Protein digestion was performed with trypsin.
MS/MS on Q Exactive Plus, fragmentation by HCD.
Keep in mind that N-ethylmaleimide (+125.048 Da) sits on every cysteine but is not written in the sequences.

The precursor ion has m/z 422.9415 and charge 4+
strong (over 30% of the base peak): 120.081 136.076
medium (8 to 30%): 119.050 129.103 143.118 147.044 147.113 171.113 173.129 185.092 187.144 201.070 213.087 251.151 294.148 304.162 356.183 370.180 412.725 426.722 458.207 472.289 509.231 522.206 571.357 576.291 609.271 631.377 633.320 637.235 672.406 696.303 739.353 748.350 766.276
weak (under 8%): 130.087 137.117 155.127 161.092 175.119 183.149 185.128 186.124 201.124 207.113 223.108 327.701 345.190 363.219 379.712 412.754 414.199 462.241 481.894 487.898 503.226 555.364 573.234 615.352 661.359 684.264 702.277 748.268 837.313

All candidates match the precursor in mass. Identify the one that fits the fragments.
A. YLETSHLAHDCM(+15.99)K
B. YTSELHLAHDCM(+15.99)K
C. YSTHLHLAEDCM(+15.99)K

C, that is, YSTHLHLAEDCM(+15.99)K.

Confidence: confident
Fragment matches: y1-H2O at 129.103; y1-NH3 at 130.087; immonium Y at 136.076; y1 at 147.113; a2 at 223.108; y2 at 294.148; b6^2 at 370.180; b7^2 at 426.722; y3-CH4SO at 458.207; b8^2 at 462.241; y12^3 at 509.231; y3 at 522.206; y4-CH4SO at 573.234; y4 at 637.235; y5-CH4SO at 702.277; b6 at 739.353; y5-H2O at 748.268; y5 at 766.276; y6 at 837.313